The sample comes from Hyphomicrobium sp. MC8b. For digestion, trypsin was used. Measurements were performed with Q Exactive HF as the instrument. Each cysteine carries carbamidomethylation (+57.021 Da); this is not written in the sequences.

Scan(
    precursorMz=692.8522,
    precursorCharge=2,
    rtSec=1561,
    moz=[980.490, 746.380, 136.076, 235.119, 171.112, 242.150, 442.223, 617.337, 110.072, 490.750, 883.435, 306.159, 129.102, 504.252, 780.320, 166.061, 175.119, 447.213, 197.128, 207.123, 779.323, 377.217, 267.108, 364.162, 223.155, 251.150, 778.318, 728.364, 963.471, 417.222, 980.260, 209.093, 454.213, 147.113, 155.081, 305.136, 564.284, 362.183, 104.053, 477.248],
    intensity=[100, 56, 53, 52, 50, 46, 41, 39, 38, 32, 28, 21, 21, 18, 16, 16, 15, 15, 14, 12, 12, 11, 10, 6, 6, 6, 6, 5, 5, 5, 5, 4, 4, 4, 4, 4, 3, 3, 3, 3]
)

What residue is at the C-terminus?
Residue: arginine (R).

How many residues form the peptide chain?
Number of residues: 13.

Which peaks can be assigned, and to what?
y9 = 980.490, y7 = 746.380, Imm-Y = 136.076, int PH = 235.119, b2 = 171.112, b3 = 242.150, y8^2 = 442.223, y6 = 617.337, Imm-H = 110.072, y9^2 = 490.750, y8 = 883.435, y5 = 504.252, y1 = 175.119, int PH-28 = 207.123, int HQ[Deamidated] = 267.108, int PHQ[Deamidated] = 364.162, y7-18 = 728.364, y9-17 = 963.471, y4 = 417.222, int PHQ[Deamidated]L = 477.248

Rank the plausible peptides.
LGAYPHQ[Deamidated]LSGGQR - very strong

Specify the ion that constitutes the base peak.
Assignment for m/z 980.490: y9, i.e. the last 9 residues (PHQLSGGQR), charge 1+.

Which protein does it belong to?
Microcin C transport system ATP-binding protein (SAMN04488557_0463, A0A1I7MVI8, Hyphomicrobium facile), residues 151 to 163.